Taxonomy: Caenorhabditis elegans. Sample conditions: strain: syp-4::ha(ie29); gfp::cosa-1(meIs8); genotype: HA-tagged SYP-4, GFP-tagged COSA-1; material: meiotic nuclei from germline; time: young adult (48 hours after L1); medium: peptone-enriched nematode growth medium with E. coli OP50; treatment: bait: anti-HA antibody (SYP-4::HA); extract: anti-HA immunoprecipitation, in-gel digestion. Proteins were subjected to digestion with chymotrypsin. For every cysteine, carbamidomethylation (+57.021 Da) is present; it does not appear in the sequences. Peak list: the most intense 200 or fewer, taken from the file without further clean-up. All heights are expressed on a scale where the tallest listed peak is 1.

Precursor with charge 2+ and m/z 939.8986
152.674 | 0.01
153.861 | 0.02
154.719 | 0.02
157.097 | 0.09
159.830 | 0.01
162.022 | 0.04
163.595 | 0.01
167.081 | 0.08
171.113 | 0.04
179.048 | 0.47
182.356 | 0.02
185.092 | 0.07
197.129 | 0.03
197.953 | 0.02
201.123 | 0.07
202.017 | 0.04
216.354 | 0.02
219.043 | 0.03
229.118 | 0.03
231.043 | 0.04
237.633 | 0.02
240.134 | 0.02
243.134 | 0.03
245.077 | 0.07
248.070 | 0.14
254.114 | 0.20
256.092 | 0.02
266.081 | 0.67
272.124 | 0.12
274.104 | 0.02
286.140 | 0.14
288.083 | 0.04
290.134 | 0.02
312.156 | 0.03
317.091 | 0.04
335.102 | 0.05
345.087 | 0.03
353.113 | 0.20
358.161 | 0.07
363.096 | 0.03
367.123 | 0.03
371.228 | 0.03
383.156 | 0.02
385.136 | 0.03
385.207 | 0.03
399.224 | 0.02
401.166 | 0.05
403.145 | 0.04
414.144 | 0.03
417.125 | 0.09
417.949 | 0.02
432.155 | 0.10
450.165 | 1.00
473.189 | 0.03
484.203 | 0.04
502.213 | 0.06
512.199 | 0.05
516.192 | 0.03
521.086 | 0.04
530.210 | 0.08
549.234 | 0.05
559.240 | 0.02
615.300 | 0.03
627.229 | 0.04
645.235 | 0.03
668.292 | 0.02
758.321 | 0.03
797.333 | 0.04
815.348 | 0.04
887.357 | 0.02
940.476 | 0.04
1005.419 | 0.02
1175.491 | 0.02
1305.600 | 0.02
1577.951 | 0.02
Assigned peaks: 179.048 -> y1 | 266.081 -> y2 | 353.113 -> y3 | 450.165 -> y4 | 549.234 -> y5 | 171.113 -> b2 | 286.140 -> b3 | 399.224 -> b4 | 815.348 -> b8 | 248.070 -> y2-H2O | 335.102 -> y3-H2O | 432.155 -> y4-H2O | 1175.491 -> y11-H2O | 668.292 -> b7-H2O | 797.333 -> b8-H2O | 371.228 -> a4 | 157.097 -> internal PS-CO | 167.081 -> internal PS-H2O | 185.092 -> internal PS | 197.129 -> internal VP | 201.123 -> internal LD-CO | 229.118 -> internal LD | 243.134 -> internal EI | 245.077 -> internal DE | 254.114 -> internal PSS-H2O | 256.092 -> internal DSA-H2O | 272.124 -> internal PSS | 274.104 -> internal DSA | 288.083 -> internal GDD | 358.161 -> internal DEI | 401.166 -> internal DIGD | 403.145 -> internal EDSA | 417.125 -> internal GDDE | 473.189 -> internal DDEI
ID: GLDIGDDEIEDSAVPSSC
Confidence: 99%
Next best: none found
PTMs: only the fixed ones | Intensity explained: 78% | Bonds covered: 9 of 17 | Neutral mass: 1877.783 Da | Peptide ends: one end was not made by the enzyme